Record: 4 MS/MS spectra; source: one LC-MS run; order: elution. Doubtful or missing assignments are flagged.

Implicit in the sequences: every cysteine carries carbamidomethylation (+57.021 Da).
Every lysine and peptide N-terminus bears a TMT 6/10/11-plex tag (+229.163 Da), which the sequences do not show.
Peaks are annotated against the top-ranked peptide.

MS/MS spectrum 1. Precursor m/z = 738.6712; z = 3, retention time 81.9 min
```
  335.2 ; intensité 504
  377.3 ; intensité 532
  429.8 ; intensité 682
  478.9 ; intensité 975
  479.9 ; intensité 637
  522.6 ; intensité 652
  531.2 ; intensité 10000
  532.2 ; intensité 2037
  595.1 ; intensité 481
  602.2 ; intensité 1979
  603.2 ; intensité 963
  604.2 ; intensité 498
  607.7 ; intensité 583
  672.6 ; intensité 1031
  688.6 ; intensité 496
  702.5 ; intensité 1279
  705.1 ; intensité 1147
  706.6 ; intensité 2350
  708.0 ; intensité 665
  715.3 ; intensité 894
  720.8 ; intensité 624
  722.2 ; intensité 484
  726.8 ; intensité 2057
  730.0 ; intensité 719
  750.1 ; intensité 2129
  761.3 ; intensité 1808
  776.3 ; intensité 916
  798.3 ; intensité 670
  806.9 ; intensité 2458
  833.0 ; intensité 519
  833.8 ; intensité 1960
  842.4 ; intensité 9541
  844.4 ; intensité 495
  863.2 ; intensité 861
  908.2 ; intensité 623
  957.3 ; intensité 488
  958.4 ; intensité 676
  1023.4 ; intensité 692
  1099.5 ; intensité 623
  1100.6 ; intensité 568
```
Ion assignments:
335.2 → y2+ +CR
531.2 → y4+ +PV
602.2 → y5+ +A
715.3 → y6+ +L
776.3 → b5+
1023.4 → b7+ +SC
750.1 → b11++
806.9 → b12++ +L
842.4 → b13++ +A
833.8 → b13-H2O++ or b13-NH3++
532.2 → y4+ iso1
603.2 → y5+ iso1
Rank 1: CISN(deam)ASCTTNCLAPVCR - 95%
PTMs: deamidation on N4 | Measured neutral mass: 2212.992 Da | Residues whose order the peaks leave open: C1-A5, S6-C7, T8-C11, P14-V15, C16-R17

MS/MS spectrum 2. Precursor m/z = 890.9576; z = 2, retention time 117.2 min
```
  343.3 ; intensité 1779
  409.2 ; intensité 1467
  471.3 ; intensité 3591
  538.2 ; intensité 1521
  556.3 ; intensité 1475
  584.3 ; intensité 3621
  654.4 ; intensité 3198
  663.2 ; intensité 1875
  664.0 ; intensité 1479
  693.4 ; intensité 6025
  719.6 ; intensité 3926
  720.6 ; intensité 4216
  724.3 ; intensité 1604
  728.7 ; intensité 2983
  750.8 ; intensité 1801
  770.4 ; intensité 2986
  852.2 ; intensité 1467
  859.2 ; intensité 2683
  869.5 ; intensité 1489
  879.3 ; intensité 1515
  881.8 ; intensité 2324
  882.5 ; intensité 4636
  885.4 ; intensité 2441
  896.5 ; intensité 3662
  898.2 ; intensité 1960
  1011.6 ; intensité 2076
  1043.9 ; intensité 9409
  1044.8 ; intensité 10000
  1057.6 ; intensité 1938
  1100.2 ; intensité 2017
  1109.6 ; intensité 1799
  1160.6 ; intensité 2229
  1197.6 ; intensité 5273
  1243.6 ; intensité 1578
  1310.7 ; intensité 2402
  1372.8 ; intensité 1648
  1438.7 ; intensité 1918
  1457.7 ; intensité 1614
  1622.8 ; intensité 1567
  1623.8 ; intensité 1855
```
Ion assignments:
409.2 → y3+ +SFR
538.2 → y4+ +E
724.3 → y6+ +GQ(deam)
896.5 → y8+ +TA
1011.6 → y9+ +D
1197.6 → y10+ +W
1310.7 → y11+ +I
1438.7 → y12+ +Q
343.3 → b1+ +L
471.3 → b2+ +Q
584.3 → b3+ +I
770.4 → b4+ +W
885.4 → b5+ +D
1057.6 → b7+ +TA
1243.6 → b9+ +GQ(deam)
1372.8 → b10+ +E
879.3 → y8-NH3+
556.3 → a3+
881.8 → parent-H2O++
Rank 1: LQIWDTAGQ(deam)ESFR - 98%
PTMs: deamidation on Q9 | Measured neutral mass: 1779.901 Da | Residues whose order the peaks leave open: T6-A7, G8-Q9, S11-R13

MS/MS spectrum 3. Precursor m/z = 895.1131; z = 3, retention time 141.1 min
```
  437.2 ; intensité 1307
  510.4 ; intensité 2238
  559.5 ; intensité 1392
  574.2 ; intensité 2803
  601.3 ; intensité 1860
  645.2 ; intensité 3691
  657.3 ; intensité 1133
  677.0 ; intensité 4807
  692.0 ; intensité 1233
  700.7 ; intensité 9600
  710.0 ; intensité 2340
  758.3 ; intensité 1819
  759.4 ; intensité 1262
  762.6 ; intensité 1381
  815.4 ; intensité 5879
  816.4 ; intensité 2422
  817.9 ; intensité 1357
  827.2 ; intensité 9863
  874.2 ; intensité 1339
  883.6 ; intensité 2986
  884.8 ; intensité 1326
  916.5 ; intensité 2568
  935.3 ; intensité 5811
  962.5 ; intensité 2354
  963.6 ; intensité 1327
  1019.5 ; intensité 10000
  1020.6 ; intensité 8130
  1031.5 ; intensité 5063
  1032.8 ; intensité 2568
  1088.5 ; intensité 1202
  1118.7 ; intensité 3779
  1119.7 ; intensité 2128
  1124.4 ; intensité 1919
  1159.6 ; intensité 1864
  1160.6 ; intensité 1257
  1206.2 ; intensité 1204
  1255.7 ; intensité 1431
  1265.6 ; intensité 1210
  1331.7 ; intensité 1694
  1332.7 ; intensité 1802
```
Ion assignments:
437.2 → y3+ +YVR
574.2 → y4+ +H
645.2 → y5+ +A
758.3 → y6+ +L
962.5 → y8+ +GF
1019.5 → y9+ +G
510.4 → y9++
1118.7 → y10+ +V
1265.6 → y11+ +F
677.0 → y12++ +S
827.2 → y16++
935.3 → y18++ +TN(deam)
601.3 → b3+ +EEL
815.4 → b5+ +VD
916.5 → b6+ +T
1031.5 → b7+ +N(deam)
1088.5 → b8+ +G
1159.6 → b9+ +A
1331.7 → b11+ +GD
710.0 → b12++ +S
1124.4 → b20++
817.9 → y16-H2O++
657.3 → b11-H2O++
816.4 → b5+ iso1
1020.6 → y9+ iso1
1119.7 → y10+ iso1
1160.6 → b9+ iso1
Rank 1: EELVDTN(deam)GAGDSFVGGFLAHYVR - 98%
PTMs: deamidation on N7 | Measured neutral mass: 2682.317 Da | Residues whose order the peaks leave open: E1-L3, V4-D5, G10-D11, G16-F17, Y21-R23

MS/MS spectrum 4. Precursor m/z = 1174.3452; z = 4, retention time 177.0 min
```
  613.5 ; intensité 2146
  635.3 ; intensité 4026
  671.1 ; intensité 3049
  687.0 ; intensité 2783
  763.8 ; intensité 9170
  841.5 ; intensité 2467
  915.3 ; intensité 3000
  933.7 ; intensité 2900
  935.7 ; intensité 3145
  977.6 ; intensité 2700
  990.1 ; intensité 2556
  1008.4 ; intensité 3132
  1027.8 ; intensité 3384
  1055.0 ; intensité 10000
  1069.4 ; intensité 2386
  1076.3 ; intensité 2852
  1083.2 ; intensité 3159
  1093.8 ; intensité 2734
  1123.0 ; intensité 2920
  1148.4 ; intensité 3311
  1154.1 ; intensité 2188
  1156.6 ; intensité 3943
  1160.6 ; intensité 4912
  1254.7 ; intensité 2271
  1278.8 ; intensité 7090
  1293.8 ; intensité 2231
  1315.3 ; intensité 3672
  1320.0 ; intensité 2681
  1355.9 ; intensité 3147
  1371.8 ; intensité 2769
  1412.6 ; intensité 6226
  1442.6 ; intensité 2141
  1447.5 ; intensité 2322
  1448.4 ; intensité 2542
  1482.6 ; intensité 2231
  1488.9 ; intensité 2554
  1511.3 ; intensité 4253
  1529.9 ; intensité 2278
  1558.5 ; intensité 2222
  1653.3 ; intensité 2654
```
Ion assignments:
635.3 → y5+
933.7 → y8+ +AVQ
1371.8 → y11+ +YQF
1442.6 → y12+ +A
1293.8 → y22++
841.5 → b5+
1447.5 → b22++
1511.3 → b23++ +Q
1653.3 → b26-H2O++
Rank 1: LQEQLQEQQQQQQQLGMDIQQIQETAYQFAVQPLSYR picked at isotope +1 - 60% or something else - 40%
Measured neutral mass: 4693.352 Da (M+1 peak)

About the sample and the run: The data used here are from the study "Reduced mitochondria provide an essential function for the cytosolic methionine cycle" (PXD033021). This sample is of Paratrimastix pyriformis origin. Conditions of this sample: material: cells; tmt channels: differential centrifugation subcellular fractions (LOPIT). Protein digestion was performed with trypsin. Fragmentation: CID; instrument: Orbitrap Fusion. Fragment m/z values are accurate only to about 0.5.